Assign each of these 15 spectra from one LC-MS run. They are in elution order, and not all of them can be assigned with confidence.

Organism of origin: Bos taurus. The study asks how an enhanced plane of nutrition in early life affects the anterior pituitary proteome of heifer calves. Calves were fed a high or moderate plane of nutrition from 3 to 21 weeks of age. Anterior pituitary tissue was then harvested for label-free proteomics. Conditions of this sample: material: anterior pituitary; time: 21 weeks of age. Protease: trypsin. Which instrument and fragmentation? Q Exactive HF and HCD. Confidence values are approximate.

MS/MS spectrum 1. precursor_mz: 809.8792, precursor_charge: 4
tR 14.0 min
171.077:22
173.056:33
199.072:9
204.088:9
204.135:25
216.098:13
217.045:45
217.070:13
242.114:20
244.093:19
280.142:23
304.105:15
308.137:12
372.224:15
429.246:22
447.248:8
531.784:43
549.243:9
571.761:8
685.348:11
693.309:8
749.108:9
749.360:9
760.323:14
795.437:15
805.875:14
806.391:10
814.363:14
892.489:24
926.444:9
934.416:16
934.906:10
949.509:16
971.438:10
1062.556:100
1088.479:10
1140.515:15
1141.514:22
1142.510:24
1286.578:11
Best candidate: DGAP[+15.9949]GAKGDRGENGSP[+15.9949]GAP[+15.9949]GAP[+15.9949]GHP[+15.9949]GPP[+15.9949]GPVGPAGK, 0.30
What each peak is:
171.077:22 (int P[+15.9949]G)
173.056:33 (b2)
199.072:9 (?)
204.088:9 (?)
204.135:25 (y2)
216.098:13 (a3)
217.045:45 (?)
217.070:13 (?)
242.114:20 (int GAP[+15.9949])
244.093:19 (b3)
280.142:23 (?)
304.105:15 (?)
308.137:12 (int P[+15.9949]GH)
372.224:15 (y4)
429.246:22 (y5)
447.248:8 (?)
531.784:43 (y12^2+)
549.243:9 (int P[+15.9949]GAP[+15.9949]GH)
571.761:8 (?)
685.348:11 (y15^2+)
693.309:8 (b15^2+)
749.108:9 (y33^4+)
749.360:9 (y33^4+ M+1)
760.323:14 (?)
795.437:15 (y9)
805.875:14 (?)
806.391:10 (?)
814.363:14 (?)
892.489:24 (y10)
926.444:9 (y21^2+)
934.416:16 (b21^2+)
934.906:10 (?)
949.509:16 (y11)
971.438:10 (?)
1062.556:100 (y12)
1088.479:10 (?)
1140.515:15 (?)
1141.514:22 (?)
1142.510:24 (?)
1286.578:11 (?)

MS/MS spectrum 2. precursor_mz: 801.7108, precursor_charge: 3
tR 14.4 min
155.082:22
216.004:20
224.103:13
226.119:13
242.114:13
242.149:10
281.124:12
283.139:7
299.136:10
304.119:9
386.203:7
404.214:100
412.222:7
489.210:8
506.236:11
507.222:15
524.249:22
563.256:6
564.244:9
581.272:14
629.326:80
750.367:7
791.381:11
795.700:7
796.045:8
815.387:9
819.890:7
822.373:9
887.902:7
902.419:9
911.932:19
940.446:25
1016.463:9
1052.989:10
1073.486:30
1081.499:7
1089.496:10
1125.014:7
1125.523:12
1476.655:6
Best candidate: GPSGPQGPSGPP[+15.9949]GP[+15.9949]KGNSGEPGAP[+15.9949]GSK, 0.50; alternatively GPSGPQGPSGP[+15.9949]P[+15.9949]GPKGNSGEPGAP[+15.9949]GSK, 0.20
These differ only in where the modification sits.
What each peak is under the best match:
155.082:22 (b2)
216.004:20 (?)
224.103:13 (b3-H2O)
226.119:13 (int PQ)
242.114:13 (b3)
242.149:10 (int P[+15.9949]K)
281.124:12 (b4-H2O)
283.139:7 (int GPQ)
299.136:10 (b4)
304.119:9 (?)
386.203:7 (y4-H2O)
404.214:100 (y4)
412.222:7 (int P[+15.9949]GP[+15.9949]K)
489.210:8 (?)
506.236:11 (b6-H2O)
507.222:15 (b6-NH3)
524.249:22 (b6)
563.256:6 (b7-H2O)
564.244:9 (b7-NH3)
581.272:14 (b7)
629.326:80 (y7)
750.367:7 (?)
791.381:11 (y17^2+)
795.700:7 (parent-H2O^3+)
796.045:8 (parent-NH3^3+)
815.387:9 (y9)
819.890:7 (y18^2+)
822.373:9 (b10)
887.902:7 (b20^2+)
902.419:9 (y10)
911.932:19 (y20^2+)
940.446:25 (y21^2+)
1016.463:9 (y11)
1052.989:10 (y23^2+)
1073.486:30 (y12)
1081.499:7 (y24^2+)
1089.496:10 (b13)
1125.014:7 (y25^2+)
1125.523:12 (y25^2+ M+1)
1476.655:6 (?)

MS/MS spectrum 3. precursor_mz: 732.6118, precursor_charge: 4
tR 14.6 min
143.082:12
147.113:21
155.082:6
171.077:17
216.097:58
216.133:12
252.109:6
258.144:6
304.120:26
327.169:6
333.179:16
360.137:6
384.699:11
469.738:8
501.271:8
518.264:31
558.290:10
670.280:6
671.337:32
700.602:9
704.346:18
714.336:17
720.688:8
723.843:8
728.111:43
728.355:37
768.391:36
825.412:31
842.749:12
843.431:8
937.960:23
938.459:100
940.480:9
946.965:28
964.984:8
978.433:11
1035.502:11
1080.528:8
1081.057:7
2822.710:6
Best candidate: EGSKGPRGETGPAGRP[+15.9949]GEVGPP[+15.9949]GPP[+15.9949]GPAGEK, 0.35
What each peak is:
143.082:12 (int P[+15.9949]G-CO)
147.113:21 (y1)
155.082:6 (int GP)
171.077:17 (int P[+15.9949]G)
216.097:58 (?)
216.133:12 (int SK)
252.109:6 (?)
258.144:6 (y2-H2O)
304.120:26 (?)
327.169:6 (y7-H2O^2+)
333.179:16 (y3)
360.137:6 (?)
384.699:11 (y8^2+)
469.738:8 (y10^2+)
501.271:8 (y5)
518.264:31 (y11^2+)
558.290:10 (y6)
670.280:6 (?)
671.337:32 (y7)
700.602:9 (?)
704.346:18 (?)
714.336:17 (?)
720.688:8 (b23^3+)
723.843:8 (?)
728.111:43 (parent-H2O^4+)
728.355:37 (parent-NH3^4+)
768.391:36 (y8)
825.412:31 (y9)
842.749:12 (y27^3+)
843.431:8 (?)
937.960:23 (b20-H2O^2+)
938.459:100 (y10)
940.480:9 (?)
946.965:28 (b20^2+)
964.984:8 (y21^2+)
978.433:11 (?)
1035.502:11 (y11)
1080.528:8 (b23^2+)
1081.057:7 (?)
2822.710:6 (?)

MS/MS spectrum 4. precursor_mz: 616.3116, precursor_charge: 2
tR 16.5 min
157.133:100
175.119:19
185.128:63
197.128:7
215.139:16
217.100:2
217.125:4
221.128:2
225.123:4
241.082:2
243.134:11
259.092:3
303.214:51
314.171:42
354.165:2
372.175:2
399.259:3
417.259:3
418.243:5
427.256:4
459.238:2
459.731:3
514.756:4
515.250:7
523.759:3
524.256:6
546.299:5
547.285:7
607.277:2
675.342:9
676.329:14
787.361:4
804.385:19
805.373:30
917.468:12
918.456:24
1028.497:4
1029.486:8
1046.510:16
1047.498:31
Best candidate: AIEIEEEN[+0.9840]KR, 0.99
What each peak is:
157.133:100 (a2)
175.119:19 (y1)
185.128:63 (b2)
197.128:7 (?)
215.139:16 (int IE-CO)
217.100:2 (?)
217.125:4 (?)
221.128:2 (?)
225.123:4 (int IE-H2O)
241.082:2 (int EE-H2O)
243.134:11 (int IE)
259.092:3 (int EE)
303.214:51 (y2)
314.171:42 (b3)
354.165:2 (int EIE-H2O)
372.175:2 (int EIE)
399.259:3 (a4)
417.259:3 (?)
418.243:5 (y3)
427.256:4 (b4)
459.238:2 (?)
459.731:3 (y7^2+)
514.756:4 (?)
515.250:7 (y8-H2O^2+)
523.759:3 (?)
524.256:6 (y8^2+)
546.299:5 (?)
547.285:7 (y4)
607.277:2 (?)
675.342:9 (?)
676.329:14 (y5)
787.361:4 (y6-H2O)
804.385:19 (?)
805.373:30 (y6)
917.468:12 (?)
918.456:24 (y7)
1028.497:4 (?)
1029.486:8 (y8-H2O)
1046.510:16 (?)
1047.498:31 (y8)

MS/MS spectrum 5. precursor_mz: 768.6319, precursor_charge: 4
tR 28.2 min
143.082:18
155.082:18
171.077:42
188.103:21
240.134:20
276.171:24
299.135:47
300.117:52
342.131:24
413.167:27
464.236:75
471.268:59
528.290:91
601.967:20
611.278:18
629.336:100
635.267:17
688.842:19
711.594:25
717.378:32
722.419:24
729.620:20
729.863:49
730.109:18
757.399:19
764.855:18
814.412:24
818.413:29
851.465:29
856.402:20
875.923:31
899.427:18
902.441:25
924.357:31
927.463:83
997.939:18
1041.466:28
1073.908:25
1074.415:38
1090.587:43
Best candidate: SIGDVTTAPPELAPESRPVNHSFAEHSPK picked at isotope +1, 0.35
What each peak is:
143.082:18 (?)
155.082:18 (?)
171.077:42 (?)
188.103:21 (?)
240.134:20 (b3-H2O)
276.171:24 (?)
299.135:47 (?)
300.117:52 (?)
342.131:24 (?)
413.167:27 (?)
464.236:75 (?)
471.268:59 (?)
528.290:91 (?)
601.967:20 (?)
611.278:18 (?)
629.336:100 (?)
635.267:17 (?)
688.842:19 (?)
711.594:25 (?)
717.378:32 (?)
722.419:24 (?)
729.620:20 (?)
729.863:49 (?)
730.109:18 (?)
757.399:19 (?)
764.855:18 (?)
814.412:24 (?)
818.413:29 (?)
851.465:29 (?)
856.402:20 (?)
875.923:31 (?)
899.427:18 (?)
902.441:25 (y8)
924.357:31 (?)
927.463:83 (?)
997.939:18 (?)
1041.466:28 (?)
1073.908:25 (?)
1074.415:38 (?)
1090.587:43 (?)

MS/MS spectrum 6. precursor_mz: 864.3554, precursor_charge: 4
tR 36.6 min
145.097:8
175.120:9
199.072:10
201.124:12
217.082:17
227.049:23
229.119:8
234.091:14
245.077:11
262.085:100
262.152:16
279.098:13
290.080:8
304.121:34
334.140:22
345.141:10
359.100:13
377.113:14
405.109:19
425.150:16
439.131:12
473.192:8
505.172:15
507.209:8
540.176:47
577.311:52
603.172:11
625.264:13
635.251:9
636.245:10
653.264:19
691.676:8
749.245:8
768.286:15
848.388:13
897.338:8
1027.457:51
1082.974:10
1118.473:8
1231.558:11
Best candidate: TC[+57.0215]YDIDEC[+57.0215]SEQPSVC[+57.0215]GNHAIC[+57.0215]NNHP[+15.9949]GTFR, 0.25; alternatively TC[+57.0215]YDIDEC[+57.0215]SEQPSVC[+57.0215]GNHAIC[+57.0215]NNH[+15.9949]PGTFR, 0.10
These differ only in where the modification sits.
What each peak is under the best match:
145.097:8 (?)
175.120:9 (y1)
199.072:10 (int SE-H2O)
201.124:12 (int DI-CO)
217.082:17 (int SE)
227.049:23 (?)
229.119:8 (int DI)
234.091:14 (a2)
245.077:11 (int DE)
262.085:100 (b2)
262.152:16 (?)
279.098:13 (int YD)
290.080:8 (int EC[+57.0215])
304.121:34 (?)
334.140:22 (?)
345.141:10 (int SEQ)
359.100:13 (int EC[+57.0215]S-H2O)
377.113:14 (int EC[+57.0215]S)
405.109:19 (int DEC[+57.0215])
425.150:16 (b3)
439.131:12 (int C[+57.0215]YD)
473.192:8 (?)
505.172:15 (int C[+57.0215]SEQ)
507.209:8 (int YDID)
540.176:47 (b4)
577.311:52 (?)
603.172:11 (?)
625.264:13 (a5)
635.251:9 (b5-H2O)
636.245:10 (?)
653.264:19 (b5)
691.676:8 (?)
749.245:8 (?)
768.286:15 (b6)
848.388:13 (?)
897.338:8 (b7)
1027.457:51 (y18^2+)
1082.974:10 (y19-NH3^2+)
1118.473:8 (y9)
1231.558:11 (y10)

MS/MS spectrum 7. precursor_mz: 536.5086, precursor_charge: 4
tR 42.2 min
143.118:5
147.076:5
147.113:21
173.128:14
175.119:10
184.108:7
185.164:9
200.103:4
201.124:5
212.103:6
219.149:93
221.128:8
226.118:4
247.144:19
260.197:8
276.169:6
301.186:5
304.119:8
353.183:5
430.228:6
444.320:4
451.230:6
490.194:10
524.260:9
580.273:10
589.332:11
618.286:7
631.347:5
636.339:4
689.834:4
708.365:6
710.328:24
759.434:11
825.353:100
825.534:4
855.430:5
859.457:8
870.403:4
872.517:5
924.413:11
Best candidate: QT[-18.0106]YDKFDTNMRSDDALLK, 0.15; alternatively QTYD[-18.0106]KFDTNMRSDDALLK, 0.15
These differ only in where the modification sits.
What each peak is under the best match:
143.118:5 (?)
147.076:5 (?)
147.113:21 (y1)
173.128:14 (?)
175.119:10 (?)
184.108:7 (a2)
185.164:9 (?)
200.103:4 (?)
201.124:5 (?)
212.103:6 (b2)
219.149:93 (?)
221.128:8 (?)
226.118:4 (?)
247.144:19 (?)
260.197:8 (y2)
276.169:6 (?)
301.186:5 (?)
304.119:8 (?)
353.183:5 (?)
430.228:6 (?)
444.320:4 (y4)
451.230:6 (?)
490.194:10 (b4)
524.260:9 (?)
580.273:10 (?)
589.332:11 (?)
618.286:7 (b5)
631.347:5 (?)
636.339:4 (?)
689.834:4 (y12^2+)
708.365:6 (?)
710.328:24 (?)
759.434:11 (?)
825.353:100 (?)
825.534:4 (?)
855.430:5 (?)
859.457:8 (?)
870.403:4 (?)
872.517:5 (?)
924.413:11 (?)

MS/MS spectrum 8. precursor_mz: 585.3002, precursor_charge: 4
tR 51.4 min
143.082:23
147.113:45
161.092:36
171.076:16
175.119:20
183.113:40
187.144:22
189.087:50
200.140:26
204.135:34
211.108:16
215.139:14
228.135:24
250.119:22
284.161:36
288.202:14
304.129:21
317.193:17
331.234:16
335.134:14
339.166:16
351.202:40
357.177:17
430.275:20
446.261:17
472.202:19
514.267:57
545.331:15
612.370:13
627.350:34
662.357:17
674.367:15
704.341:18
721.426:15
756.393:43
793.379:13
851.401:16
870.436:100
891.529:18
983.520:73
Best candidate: LFDRGDFYTAHREDALLAAR picked at isotope +1, 0.90
What each peak is:
143.082:23 (?)
147.113:45 (?)
161.092:36 (?)
171.076:16 (?)
175.119:20 (y1)
183.113:40 (?)
187.144:22 (?)
189.087:50 (?)
200.140:26 (?)
204.135:34 (?)
211.108:16 (?)
215.139:14 (?)
228.135:24 (?)
250.119:22 (?)
284.161:36 (?)
288.202:14 (?)
304.129:21 (?)
317.193:17 (y3)
331.234:16 (?)
335.134:14 (?)
339.166:16 (?)
351.202:40 (?)
357.177:17 (?)
430.275:20 (y4)
446.261:17 (?)
472.202:19 (?)
514.267:57 (?)
545.331:15 (?)
612.370:13 (?)
627.350:34 (?)
662.357:17 (y12^2+)
674.367:15 (?)
704.341:18 (b6)
721.426:15 (?)
756.393:43 (?)
793.379:13 (?)
851.401:16 (b7)
870.436:100 (?)
891.529:18 (?)
983.520:73 (?)

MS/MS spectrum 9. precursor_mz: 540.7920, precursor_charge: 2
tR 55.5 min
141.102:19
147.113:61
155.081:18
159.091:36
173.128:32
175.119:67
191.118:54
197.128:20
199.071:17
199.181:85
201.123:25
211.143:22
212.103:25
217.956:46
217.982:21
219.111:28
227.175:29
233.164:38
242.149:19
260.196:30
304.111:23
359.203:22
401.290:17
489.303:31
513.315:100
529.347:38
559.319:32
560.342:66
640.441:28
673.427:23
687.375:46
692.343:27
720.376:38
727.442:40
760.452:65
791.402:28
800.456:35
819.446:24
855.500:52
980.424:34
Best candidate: DGFSLATQLK picked at isotope +1, 0.99
What each peak is:
141.102:19 (?)
147.113:61 (y1)
155.081:18 (?)
159.091:36 (?)
173.128:32 (?)
175.119:67 (?)
191.118:54 (?)
197.128:20 (?)
199.071:17 (?)
199.181:85 (?)
201.123:25 (?)
211.143:22 (?)
212.103:25 (?)
217.956:46 (?)
217.982:21 (?)
219.111:28 (?)
227.175:29 (?)
233.164:38 (?)
242.149:19 (?)
260.196:30 (y2)
304.111:23 (?)
359.203:22 (?)
401.290:17 (?)
489.303:31 (y4)
513.315:100 (?)
529.347:38 (?)
559.319:32 (?)
560.342:66 (y5)
640.441:28 (?)
673.427:23 (y6)
687.375:46 (?)
692.343:27 (?)
720.376:38 (?)
727.442:40 (?)
760.452:65 (y7)
791.402:28 (?)
800.456:35 (?)
819.446:24 (?)
855.500:52 (?)
980.424:34 (?)

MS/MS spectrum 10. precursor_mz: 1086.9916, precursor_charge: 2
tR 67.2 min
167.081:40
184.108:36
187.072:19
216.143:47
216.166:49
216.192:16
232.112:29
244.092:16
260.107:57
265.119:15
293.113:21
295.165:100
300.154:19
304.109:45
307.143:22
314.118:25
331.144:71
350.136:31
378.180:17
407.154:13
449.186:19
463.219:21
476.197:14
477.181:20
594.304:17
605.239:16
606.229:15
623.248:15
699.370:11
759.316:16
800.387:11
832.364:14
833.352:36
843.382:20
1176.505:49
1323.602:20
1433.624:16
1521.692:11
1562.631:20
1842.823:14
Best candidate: QMAYENLNDKDQELGEYL, 0.90
What each peak is:
167.081:40 (?)
184.108:36 (?)
187.072:19 (int GE)
216.143:47 (?)
216.166:49 (?)
216.192:16 (?)
232.112:29 (a2)
244.092:16 (int EN)
260.107:57 (b2)
265.119:15 (int YE-CO)
293.113:21 (int YE)
295.165:100 (y2)
300.154:19 (int ELG)
304.109:45 (?)
307.143:22 (?)
314.118:25 (b3-NH3)
331.144:71 (b3)
350.136:31 (int GEY)
378.180:17 (?)
407.154:13 (int YEN)
449.186:19 (?)
463.219:21 (y4-H2O)
476.197:14 (b4-H2O)
477.181:20 (b4-NH3)
594.304:17 (y5)
605.239:16 (b5-H2O)
606.229:15 (b5-NH3)
623.248:15 (b5)
699.370:11 (?)
759.316:16 (?)
800.387:11 (?)
832.364:14 (b7-H2O)
833.352:36 (b7-NH3)
843.382:20 (?)
1176.505:49 (?)
1323.602:20 (y11)
1433.624:16 (?)
1521.692:11 (?)
1562.631:20 (b13-NH3)
1842.823:14 (y15)

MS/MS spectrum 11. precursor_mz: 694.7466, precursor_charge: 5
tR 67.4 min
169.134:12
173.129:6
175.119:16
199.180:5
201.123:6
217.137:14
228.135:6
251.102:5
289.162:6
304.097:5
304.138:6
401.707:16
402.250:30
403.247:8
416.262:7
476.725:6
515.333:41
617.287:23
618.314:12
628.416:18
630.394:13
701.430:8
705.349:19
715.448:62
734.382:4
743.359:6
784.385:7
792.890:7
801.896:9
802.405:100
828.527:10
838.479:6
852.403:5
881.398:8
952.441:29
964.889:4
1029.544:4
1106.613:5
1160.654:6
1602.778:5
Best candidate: YSFKGPHLVQSDGSVPFWAHAGNAIPSSDQIR picked at isotope +1, 0.80; alternatively YSFKGPHLVQSDGSVPFWAHAGN[+0.9840]AIPSSDQIR, 0.05
The 1 Da shift has two readings: isotope or deamidation.
What each peak is under the best match:
169.134:12 (?)
173.129:6 (?)
175.119:16 (y1)
199.180:5 (?)
201.123:6 (?)
217.137:14 (?)
228.135:6 (?)
251.102:5 (b2)
289.162:6 (?)
304.097:5 (?)
304.138:6 (?)
401.707:16 (y7^2+)
402.250:30 (?)
403.247:8 (?)
416.262:7 (y3)
476.725:6 (?)
515.333:41 (?)
617.287:23 (?)
618.314:12 (y5)
628.416:18 (?)
630.394:13 (?)
701.430:8 (?)
705.349:19 (y6)
715.448:62 (?)
734.382:4 (?)
743.359:6 (b14-H2O^2+)
784.385:7 (y7-H2O)
792.890:7 (b15-H2O^2+)
801.896:9 (b15^2+)
802.405:100 (y7)
828.527:10 (?)
838.479:6 (?)
852.403:5 (?)
881.398:8 (?)
952.441:29 (?)
964.889:4 (?)
1029.544:4 (b9)
1106.613:5 (?)
1160.654:6 (?)
1602.778:5 (b15)

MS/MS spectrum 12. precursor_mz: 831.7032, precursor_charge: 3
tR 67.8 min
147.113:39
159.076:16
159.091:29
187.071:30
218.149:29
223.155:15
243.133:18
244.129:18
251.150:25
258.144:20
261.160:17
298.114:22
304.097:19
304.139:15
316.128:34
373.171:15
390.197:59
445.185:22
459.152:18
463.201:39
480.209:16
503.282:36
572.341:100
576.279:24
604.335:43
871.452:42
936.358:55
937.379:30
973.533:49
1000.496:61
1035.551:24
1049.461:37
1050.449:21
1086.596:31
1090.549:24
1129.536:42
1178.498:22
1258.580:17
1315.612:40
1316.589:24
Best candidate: KDPMDDSFLEGEEEN[-17.0265]GLTLNEK, 0.70
What each peak is:
147.113:39 (y1)
159.076:16 (int EG-CO)
159.091:29 (?)
187.071:30 (int EG)
218.149:29 (?)
223.155:15 (?)
243.133:18 (int LE)
244.129:18 (b2)
251.150:25 (?)
258.144:20 (y2-H2O)
261.160:17 (int FL)
298.114:22 (?)
304.097:19 (?)
304.139:15 (?)
316.128:34 (?)
373.171:15 (y3-NH3)
390.197:59 (y3)
445.185:22 (?)
459.152:18 (int DPMD)
463.201:39 (?)
480.209:16 (?)
503.282:36 (y4)
572.341:100 (?)
576.279:24 (?)
604.335:43 (y5)
871.452:42 (y8)
936.358:55 (?)
937.379:30 (?)
973.533:49 (?)
1000.496:61 (y9)
1035.551:24 (?)
1049.461:37 (b9)
1050.449:21 (?)
1086.596:31 (?)
1090.549:24 (?)
1129.536:42 (y10)
1178.498:22 (b10)
1258.580:17 (y11)
1315.612:40 (y12)
1316.589:24 (?)

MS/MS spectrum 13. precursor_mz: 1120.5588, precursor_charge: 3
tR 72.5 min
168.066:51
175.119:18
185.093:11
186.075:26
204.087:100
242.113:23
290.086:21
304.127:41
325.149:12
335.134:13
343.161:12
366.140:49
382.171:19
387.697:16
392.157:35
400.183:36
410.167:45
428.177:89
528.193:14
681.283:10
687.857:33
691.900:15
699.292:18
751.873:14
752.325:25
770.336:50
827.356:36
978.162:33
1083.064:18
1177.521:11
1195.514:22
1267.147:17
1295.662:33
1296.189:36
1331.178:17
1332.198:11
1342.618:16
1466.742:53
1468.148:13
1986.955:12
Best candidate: GPSGEP[+15.9949]GTAGPP[+15.9949]GTPGPQGLLGAP[+15.9949]GFLGLP[+15.9949]GSRGER, 0.35
What each peak is:
168.066:51 (?)
175.119:18 (y1)
185.093:11 (int PS)
186.075:26 (?)
204.087:100 (?)
242.113:23 (b3)
290.086:21 (?)
304.127:41 (?)
325.149:12 (int GPP[+15.9949]G)
335.134:13 (?)
343.161:12 (int P[+15.9949]GTA)
366.140:49 (?)
382.171:19 (?)
387.697:16 (y7^2+)
392.157:35 (?)
400.183:36 (a5)
410.167:45 (b5-H2O)
428.177:89 (b5)
528.193:14 (?)
681.283:10 (b8-H2O)
687.857:33 (y13^2+)
691.900:15 (?)
699.292:18 (b8)
751.873:14 (?)
752.325:25 (b9-H2O)
770.336:50 (b9)
827.356:36 (b10)
978.162:33 (?)
1083.064:18 (y22^2+)
1177.521:11 (b14-H2O)
1195.514:22 (b14)
1267.147:17 (y26^2+)
1295.662:33 (y27^2+)
1296.189:36 (?)
1331.178:17 (y28^2+)
1332.198:11 (?)
1342.618:16 (?)
1466.742:53 (y31^2+)
1468.148:13 (?)
1986.955:12 (?)

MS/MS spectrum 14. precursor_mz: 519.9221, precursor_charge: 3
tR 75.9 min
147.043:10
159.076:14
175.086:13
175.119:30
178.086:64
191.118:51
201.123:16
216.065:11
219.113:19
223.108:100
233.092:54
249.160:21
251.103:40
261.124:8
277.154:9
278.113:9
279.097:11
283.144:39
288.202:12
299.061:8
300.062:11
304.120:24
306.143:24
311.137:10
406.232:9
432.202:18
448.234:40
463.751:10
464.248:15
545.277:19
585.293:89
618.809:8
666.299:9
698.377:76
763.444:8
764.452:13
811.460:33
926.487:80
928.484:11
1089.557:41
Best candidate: YSAFYN[+0.9840]LLHC[+57.0215]LR, 0.99
What each peak is:
147.043:10 (?)
159.076:14 (int SA)
175.086:13 (?)
175.119:30 (y1)
178.086:64 (?)
191.118:51 (int AF-CO)
201.123:16 (?)
216.065:11 (?)
219.113:19 (int AF)
223.108:100 (a2)
233.092:54 (b2-H2O)
249.160:21 (?)
251.103:40 (b2)
261.124:8 (?)
277.154:9 (?)
278.113:9 (?)
279.097:11 (int YN[+0.9840])
283.144:39 (int FY-CO)
288.202:12 (y2)
299.061:8 (?)
300.062:11 (?)
304.120:24 (?)
306.143:24 (int SAF)
311.137:10 (int FY)
406.232:9 (y6^2+)
432.202:18 (?)
448.234:40 (y3)
463.751:10 (y7^2+)
464.248:15 (?)
545.277:19 (y8^2+)
585.293:89 (y4)
618.809:8 (y9^2+)
666.299:9 (?)
698.377:76 (y5)
763.444:8 (?)
764.452:13 (?)
811.460:33 (y6)
926.487:80 (y7)
928.484:11 (?)
1089.557:41 (y8)

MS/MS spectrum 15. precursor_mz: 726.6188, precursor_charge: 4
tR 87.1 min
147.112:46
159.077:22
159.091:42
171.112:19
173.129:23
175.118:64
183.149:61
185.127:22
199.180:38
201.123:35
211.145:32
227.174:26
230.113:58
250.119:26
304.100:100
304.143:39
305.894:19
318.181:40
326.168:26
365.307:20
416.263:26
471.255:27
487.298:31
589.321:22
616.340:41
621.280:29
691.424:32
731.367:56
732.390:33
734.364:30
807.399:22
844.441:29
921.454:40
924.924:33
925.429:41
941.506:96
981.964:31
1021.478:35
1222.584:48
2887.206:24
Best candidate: RTLNPEFNERFEWELPLDEALQR picked at isotope +1, 0.65; alternatively RTLNPEFN[+0.9840]ERFEWELPLDEALQR, 0.15; alternatively RTLN[+0.9840]PEFNERFEWELPLDEALQR, 0.10
The 1 Da shift has two readings: isotope or deamidation.
What each peak is under the best match:
147.112:46 (?)
159.077:22 (?)
159.091:42 (W immonium)
171.112:19 (?)
173.129:23 (?)
175.118:64 (y1)
183.149:61 (?)
185.127:22 (?)
199.180:38 (?)
201.123:35 (?)
211.145:32 (?)
227.174:26 (?)
230.113:58 (?)
250.119:26 (?)
304.100:100 (?)
304.143:39 (?)
305.894:19 (?)
318.181:40 (?)
326.168:26 (int PLD)
365.307:20 (?)
416.263:26 (y3)
471.255:27 (y8^2+)
487.298:31 (y4)
589.321:22 (?)
616.340:41 (y5)
621.280:29 (?)
691.424:32 (?)
731.367:56 (y6)
732.390:33 (?)
734.364:30 (?)
807.399:22 (?)
844.441:29 (y7)
921.454:40 (?)
924.924:33 (b14^2+)
925.429:41 (b14^2+ M+1)
941.506:96 (y8)
981.964:31 (?)
1021.478:35 (b16-NH3^2+)
1222.584:48 (?)
2887.206:24 (?)